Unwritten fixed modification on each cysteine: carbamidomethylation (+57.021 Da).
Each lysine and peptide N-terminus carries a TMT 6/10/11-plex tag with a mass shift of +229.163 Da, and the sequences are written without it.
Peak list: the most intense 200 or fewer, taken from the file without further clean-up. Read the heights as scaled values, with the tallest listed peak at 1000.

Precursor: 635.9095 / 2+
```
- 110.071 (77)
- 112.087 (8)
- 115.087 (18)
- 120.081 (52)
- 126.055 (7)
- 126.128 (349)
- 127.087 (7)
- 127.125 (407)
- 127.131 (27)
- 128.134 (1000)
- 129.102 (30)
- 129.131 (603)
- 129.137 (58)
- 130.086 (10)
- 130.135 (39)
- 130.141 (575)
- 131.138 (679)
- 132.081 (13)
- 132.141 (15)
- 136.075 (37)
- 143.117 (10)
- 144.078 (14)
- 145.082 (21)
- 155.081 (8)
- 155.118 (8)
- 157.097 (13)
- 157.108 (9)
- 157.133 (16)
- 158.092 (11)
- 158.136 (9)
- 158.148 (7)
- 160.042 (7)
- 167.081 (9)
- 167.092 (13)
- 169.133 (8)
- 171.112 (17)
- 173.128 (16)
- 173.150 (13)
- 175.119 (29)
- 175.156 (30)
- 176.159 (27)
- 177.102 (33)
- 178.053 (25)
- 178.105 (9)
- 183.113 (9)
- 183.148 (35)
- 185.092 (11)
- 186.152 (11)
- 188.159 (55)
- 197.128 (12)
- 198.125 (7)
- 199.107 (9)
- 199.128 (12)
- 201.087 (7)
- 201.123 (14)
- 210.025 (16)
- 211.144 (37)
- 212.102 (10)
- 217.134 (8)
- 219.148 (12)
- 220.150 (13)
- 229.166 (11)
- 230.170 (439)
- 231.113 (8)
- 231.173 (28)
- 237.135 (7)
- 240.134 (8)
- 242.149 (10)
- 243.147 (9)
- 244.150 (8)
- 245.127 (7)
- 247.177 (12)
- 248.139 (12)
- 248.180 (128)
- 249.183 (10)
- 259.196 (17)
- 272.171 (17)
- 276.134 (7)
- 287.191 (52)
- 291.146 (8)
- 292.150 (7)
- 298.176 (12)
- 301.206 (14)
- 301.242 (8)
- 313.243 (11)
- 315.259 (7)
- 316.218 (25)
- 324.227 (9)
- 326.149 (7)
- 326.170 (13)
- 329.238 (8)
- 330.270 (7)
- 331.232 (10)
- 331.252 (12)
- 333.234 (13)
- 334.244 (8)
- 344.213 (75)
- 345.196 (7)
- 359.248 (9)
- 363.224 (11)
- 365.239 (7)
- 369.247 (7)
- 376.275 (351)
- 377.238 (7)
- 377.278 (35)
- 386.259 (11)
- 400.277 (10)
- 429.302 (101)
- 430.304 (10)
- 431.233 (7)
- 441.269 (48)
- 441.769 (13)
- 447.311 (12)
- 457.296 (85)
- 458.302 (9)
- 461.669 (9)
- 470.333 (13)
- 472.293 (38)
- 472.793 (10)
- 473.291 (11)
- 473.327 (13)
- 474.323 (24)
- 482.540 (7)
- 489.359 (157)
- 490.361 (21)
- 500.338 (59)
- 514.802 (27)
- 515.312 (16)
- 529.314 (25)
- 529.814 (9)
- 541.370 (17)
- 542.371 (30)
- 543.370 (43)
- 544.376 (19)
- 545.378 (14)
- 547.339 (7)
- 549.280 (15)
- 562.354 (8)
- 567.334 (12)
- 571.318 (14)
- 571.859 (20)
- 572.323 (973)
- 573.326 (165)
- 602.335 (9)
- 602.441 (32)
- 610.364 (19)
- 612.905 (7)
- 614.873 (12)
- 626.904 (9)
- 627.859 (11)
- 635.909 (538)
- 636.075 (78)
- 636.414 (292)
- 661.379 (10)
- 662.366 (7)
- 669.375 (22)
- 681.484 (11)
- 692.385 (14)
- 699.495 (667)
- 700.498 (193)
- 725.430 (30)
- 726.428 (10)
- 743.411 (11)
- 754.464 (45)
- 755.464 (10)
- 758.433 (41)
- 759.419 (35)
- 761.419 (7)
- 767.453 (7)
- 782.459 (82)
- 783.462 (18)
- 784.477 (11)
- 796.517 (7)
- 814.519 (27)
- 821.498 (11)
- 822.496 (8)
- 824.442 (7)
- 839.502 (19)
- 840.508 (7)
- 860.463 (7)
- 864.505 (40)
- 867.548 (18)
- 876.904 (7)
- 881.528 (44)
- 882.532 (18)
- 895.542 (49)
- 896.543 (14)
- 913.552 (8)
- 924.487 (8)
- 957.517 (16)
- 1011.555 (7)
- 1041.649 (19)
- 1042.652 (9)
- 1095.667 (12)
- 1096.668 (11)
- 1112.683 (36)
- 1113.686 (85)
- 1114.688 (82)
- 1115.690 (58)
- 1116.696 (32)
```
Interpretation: GGLDPLLK - confident, 99%
PTMs: only the fixed ones | Elemental formula: C53[13C]8H105N11[15N]2O15 | Intensity explained: 76% | Cleavages seen: 7 of 7 | Neutral mass: 1269.804 Da
Peak labels: reporter (126.128), reporter (127.125), reporter (127.131), reporter (128.134), reporter (129.131), reporter (129.137), reporter (130.135), reporter (130.141), reporter (131.138), reporter 13C (132.141), internal-GL-CO (143.117), internal-GL (171.112), internal-PL-CO (183.148), internal-PL (211.144), whole tag (230.170), whole tag 13C (231.173), a1 (259.196), b1 (287.191), a2 (316.218), internal-PLL (324.227), internal-LDP (326.170), b2 (344.213), y1-NH3 (359.248), y1 (376.275), y1 13C (377.278), a3 (429.302), a3 13C (430.304), b3 (457.296), b3 13C (458.302), y2 (489.359), y2 13C (490.361), b4 (572.323), b4 13C (573.326), y3 (602.441), prec-H2O²⁺ (626.904), prec²⁺ (635.909), prec²⁺ 13C (636.414), b5 (669.375), y4-H2O (681.484), y4 (699.495), y4 13C (700.498), a6 (754.464), a6 13C (755.464), b6 (782.459), b6 13C (783.462), y5-H2O (796.517), y5 (814.519), a7 (867.548), b7 (895.542), b7 13C (896.543)

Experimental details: Cleaved with trypsin.